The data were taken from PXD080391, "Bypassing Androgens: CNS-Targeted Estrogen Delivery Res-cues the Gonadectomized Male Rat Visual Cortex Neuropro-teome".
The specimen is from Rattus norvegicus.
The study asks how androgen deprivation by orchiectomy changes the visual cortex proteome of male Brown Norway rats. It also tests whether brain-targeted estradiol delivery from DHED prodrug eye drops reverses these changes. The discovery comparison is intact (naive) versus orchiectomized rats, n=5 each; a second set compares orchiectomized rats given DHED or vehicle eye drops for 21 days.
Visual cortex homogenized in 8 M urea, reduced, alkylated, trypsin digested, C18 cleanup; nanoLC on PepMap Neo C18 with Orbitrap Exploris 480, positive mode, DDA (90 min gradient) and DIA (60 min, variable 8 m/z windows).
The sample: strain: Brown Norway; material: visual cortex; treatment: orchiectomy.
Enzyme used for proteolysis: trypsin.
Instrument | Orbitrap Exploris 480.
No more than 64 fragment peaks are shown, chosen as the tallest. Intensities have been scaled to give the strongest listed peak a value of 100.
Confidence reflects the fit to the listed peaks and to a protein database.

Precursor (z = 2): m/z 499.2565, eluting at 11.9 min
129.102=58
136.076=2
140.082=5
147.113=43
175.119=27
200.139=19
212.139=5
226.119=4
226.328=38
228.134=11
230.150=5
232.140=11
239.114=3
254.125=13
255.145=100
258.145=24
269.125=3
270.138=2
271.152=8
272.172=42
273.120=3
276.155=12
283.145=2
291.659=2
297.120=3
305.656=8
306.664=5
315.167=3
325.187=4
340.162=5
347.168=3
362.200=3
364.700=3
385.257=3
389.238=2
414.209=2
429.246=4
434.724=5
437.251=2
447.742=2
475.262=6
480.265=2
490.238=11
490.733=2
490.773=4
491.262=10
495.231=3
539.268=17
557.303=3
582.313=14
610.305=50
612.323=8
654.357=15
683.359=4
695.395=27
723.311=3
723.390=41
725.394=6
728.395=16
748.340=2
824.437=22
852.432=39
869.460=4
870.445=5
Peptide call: GSQAPQGGPAK [good, 90%]
PTMs: none
Formula: C41H68N14O15
Calculated monoisotopic mass: 996.4989 Da
Precursor error: -0.4 ppm
Bond coverage: 5 of 10
Protein match: Calcium/calmodulin-dependent protein kinase kinase 1 (Camkk1, P97756)
Location: 178-188
Protein's organism: Rattus norvegicus
Measured neutral mass: 996.498 Da
Order taken from the database: G1-Q3, G7-A10
Peak labels: y1-H2O 129.102, y1 147.113, y2-H2O 200.139, b3 273.120, y5 429.246, y6 557.303, y7 654.357, y8 725.394
Probable second peptide in the scan: NRPGNALEK, 2+, precursor 499.77. Ions: b2 271.152, y2 276.155, y3 389.238, b5 539.268, b6 610.305, b7 723.390, y7 728.395, b8 852.432